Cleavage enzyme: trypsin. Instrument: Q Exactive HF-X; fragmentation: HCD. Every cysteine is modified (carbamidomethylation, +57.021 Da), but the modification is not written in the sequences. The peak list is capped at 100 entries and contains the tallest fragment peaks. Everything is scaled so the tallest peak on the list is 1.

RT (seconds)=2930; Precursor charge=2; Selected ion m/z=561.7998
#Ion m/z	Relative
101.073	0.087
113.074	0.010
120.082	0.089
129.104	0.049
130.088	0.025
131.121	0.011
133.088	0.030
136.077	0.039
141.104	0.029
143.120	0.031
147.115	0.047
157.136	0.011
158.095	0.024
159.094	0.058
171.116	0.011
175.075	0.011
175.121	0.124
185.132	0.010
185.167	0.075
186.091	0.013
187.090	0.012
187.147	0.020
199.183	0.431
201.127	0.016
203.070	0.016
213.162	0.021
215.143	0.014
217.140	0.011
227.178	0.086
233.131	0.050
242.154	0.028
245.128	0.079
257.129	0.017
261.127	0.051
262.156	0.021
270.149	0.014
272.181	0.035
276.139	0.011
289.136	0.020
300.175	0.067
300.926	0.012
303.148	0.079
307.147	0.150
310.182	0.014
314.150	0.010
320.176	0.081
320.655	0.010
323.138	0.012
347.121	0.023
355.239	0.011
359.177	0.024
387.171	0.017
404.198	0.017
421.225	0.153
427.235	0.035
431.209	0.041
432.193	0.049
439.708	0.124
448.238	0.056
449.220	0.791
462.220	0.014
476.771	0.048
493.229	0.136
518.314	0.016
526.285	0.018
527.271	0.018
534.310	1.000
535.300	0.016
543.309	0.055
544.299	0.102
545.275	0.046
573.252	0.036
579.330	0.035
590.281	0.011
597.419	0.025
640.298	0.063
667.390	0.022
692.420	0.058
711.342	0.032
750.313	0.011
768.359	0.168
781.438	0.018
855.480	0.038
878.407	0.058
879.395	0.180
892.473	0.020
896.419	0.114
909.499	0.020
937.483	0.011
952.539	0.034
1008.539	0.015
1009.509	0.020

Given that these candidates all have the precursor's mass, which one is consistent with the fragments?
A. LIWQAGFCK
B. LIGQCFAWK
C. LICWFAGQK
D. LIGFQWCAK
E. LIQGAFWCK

LIQGAFWCK, labeled E.

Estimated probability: 0.99
Assigned peaks:
Q immonium: 101.073
F immonium: 120.082
y(1)-H2O: 129.104
y(1)-NH3: 130.088
y(1): 147.115
W immonium: 159.094
a(2): 199.183
b(2): 227.178
internal QGA: 257.129
internal GAF: 276.139
y(2)-H2O: 289.136
y(2): 307.147
y(4)^2: 320.655
b(3): 355.239
internal QGAF: 404.198
internal GAFW: 462.220
y(3): 493.229
y(4): 640.298
y(5): 711.342
y(6): 768.359
y(7)-NH3: 879.395
y(7): 896.419
y(8): 1009.509